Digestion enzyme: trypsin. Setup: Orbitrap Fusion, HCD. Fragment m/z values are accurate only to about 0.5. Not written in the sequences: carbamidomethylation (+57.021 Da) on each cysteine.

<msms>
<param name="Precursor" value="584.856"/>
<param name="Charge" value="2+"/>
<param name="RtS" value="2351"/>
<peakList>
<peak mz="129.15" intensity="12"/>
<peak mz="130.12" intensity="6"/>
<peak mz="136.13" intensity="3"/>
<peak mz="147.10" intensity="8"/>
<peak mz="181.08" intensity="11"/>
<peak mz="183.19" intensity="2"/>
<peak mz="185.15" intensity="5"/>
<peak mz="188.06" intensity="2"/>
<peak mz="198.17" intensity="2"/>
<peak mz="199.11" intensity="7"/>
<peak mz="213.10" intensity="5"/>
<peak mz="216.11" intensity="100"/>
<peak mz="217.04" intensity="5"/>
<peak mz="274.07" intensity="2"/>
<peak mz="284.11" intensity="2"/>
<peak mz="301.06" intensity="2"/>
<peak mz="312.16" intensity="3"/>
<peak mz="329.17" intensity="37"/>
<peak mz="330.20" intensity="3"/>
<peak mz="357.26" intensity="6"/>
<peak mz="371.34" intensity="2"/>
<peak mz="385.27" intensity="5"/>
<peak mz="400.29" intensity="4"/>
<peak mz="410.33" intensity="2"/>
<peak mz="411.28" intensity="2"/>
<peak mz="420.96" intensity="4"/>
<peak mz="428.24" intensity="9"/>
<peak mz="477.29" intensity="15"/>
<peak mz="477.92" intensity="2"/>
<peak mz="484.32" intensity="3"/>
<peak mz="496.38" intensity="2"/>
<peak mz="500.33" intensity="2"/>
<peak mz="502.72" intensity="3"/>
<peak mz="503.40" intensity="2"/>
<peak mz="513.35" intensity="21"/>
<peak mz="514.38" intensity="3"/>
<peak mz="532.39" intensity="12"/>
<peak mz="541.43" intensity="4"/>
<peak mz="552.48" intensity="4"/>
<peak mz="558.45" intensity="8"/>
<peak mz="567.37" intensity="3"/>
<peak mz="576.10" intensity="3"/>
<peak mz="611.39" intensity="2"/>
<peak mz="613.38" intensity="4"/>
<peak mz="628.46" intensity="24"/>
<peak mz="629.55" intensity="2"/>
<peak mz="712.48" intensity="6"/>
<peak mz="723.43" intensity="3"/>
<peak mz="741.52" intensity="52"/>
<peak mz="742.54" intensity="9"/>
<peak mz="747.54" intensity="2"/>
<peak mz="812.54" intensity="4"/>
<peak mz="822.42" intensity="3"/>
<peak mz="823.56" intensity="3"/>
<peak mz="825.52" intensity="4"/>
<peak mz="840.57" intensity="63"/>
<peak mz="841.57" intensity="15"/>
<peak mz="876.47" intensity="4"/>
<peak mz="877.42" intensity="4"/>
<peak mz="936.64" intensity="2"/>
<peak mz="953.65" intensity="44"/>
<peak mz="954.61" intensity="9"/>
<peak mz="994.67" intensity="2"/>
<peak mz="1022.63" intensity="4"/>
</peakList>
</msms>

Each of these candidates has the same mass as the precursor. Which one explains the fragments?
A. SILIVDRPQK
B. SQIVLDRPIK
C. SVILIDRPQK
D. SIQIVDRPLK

Which one? B, SQIVLDRPIK.

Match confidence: confident
Peaks accounted for:
129.15	y1-H2O+
147.10	y1+
188.06	a2+
198.17	b2-H2O+
199.11	b2-NH3+
216.11	b2+
312.16	b3-NH3+
329.17	b3+
357.26	y3+
400.29	a4+
411.28	b4-NH3+
420.96	y7++
428.24	b4+
477.29	y8++
513.35	y4+
514.38	y4+ iso1
532.39	y9-H2O++
628.46	y5+
629.55	y5+ iso1
723.43	y6-H2O+
741.52	y6+
742.54	y6+ iso1
812.54	b7+
840.57	y7+
841.57	y7+ iso1
953.65	y8+
954.61	y8+ iso1
1022.63	b9+